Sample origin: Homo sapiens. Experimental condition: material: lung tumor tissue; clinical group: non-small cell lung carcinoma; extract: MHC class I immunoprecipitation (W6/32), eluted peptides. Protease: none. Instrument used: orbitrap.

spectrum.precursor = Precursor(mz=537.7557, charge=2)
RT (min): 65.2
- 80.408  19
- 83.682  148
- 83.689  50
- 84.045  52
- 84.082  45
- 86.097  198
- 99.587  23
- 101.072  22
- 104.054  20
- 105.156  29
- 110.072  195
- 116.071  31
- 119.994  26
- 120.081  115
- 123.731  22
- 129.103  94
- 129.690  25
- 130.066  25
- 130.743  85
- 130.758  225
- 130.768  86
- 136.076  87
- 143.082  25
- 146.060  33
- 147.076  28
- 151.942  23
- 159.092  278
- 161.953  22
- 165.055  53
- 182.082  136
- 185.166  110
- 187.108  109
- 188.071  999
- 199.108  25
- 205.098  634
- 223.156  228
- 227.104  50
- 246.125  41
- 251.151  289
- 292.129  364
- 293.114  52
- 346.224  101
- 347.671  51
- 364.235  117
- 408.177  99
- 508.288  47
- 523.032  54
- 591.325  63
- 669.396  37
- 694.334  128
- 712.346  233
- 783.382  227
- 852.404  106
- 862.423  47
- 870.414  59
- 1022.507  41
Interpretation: HIISGTCASW - 0.99
Mass error: +0.4 ppm | Intensity explained: 51% | Bonds covered: 6 of 9 | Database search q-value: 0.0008 | From protein: Thioredoxin-interacting protein (TXNIP, Q9H3M7) | Residues: 241-250 | Neutral mass: 1073.497 Da | Order not fixed by the main ion series: H1-I2, S4-G5, T6-C7
Peak labels:
y1 +W	205.098
y2 +S	292.129
b2 +HI	251.151
b3 +I	364.235
b5 +SG	508.288
b7 +TC	712.346
b8 +A	783.382
b9 +S	870.414
b3-H2O	346.224
b6-H2O	591.325
b7-H2O	694.334
b7-H2O 2+	347.671
b9-H2O	852.404
a2	223.156
imm. L/I	86.097
imm. H	110.072
imm. W	159.092